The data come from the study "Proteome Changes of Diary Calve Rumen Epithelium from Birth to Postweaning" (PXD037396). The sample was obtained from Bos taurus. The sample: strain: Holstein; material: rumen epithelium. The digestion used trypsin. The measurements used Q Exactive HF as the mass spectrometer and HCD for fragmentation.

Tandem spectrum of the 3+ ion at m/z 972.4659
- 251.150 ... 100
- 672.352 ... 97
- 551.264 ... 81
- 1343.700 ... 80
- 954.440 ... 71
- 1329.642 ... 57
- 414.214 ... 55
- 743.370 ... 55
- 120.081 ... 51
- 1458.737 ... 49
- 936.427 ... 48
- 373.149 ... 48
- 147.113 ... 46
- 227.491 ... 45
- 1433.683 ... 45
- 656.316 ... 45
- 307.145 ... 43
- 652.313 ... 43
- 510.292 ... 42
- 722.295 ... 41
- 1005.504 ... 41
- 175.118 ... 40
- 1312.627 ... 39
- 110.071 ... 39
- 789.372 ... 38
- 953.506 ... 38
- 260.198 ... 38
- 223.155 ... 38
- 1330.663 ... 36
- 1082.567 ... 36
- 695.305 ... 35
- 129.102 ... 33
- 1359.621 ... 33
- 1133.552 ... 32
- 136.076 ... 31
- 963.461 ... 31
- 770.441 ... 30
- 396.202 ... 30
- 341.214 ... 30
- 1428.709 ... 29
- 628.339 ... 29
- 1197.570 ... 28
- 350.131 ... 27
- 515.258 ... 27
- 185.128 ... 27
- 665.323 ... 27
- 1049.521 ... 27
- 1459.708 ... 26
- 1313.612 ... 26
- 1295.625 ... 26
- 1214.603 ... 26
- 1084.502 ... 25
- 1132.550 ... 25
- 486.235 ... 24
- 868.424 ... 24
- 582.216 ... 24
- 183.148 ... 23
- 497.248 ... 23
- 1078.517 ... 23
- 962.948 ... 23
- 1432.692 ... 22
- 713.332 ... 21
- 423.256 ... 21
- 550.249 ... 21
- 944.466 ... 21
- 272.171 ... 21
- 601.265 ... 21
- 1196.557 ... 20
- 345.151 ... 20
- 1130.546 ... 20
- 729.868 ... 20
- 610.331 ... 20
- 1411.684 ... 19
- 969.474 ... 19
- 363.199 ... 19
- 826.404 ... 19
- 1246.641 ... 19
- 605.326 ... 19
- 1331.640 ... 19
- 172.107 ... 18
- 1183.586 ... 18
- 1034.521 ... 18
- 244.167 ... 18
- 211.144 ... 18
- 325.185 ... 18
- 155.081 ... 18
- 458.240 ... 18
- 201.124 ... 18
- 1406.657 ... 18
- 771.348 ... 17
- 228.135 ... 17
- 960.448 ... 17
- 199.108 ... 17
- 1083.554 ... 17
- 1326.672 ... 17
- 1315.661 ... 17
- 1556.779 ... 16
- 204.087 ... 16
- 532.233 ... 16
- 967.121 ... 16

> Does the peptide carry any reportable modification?
Yes (oxidation on M16 and carbamidomethylation on C23).

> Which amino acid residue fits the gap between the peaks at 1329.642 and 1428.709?
The spacing of 99.067 matches valine (V), whose residue mass is 99.068.

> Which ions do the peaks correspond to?
  147.11 y1 +K
  307.15 y2 +C(+57.02)
  551.26 y4 +PF
  652.31 y5 +T
  789.37 y6 +H
  936.43 y7 +F
  1049.52 y8 +I
  1196.56 y9 +M(+15.99)
  1359.62 y10 +Y
  1214.60 b11
  1329.64 b12 +D
  665.32 b12++
  1428.71 b13 +V
  1556.78 b14 +Q
  1132.55 b19++
  129.10 y1-H2O
  1295.63 y10-CH4SO
  868.42 b8-NH3
  969.47 b9-NH3
  1082.57 b10-NH3
  1312.63 b12-NH3
  656.32 b12-H2O++
  1411.68 b13-NH3
  172.11 a2
  110.07 immonium H
  120.08 immonium F
  136.08 immonium Y
  1197.57 y9 isotope

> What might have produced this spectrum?
QAGIDRPFTLDDVQYM(+15.99)IFHTPFC(+57.02)K
Assignment confidence: 99%
Could also be: -

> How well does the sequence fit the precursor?
The calculated m/z equals 972.4667; accordingly, the error equals -0.8 ppm.

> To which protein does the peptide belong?
Hydroxymethylglutaryl-CoA synthase, mitochondrial (HMGCS2, Q2KIE6), residues 283 to 306.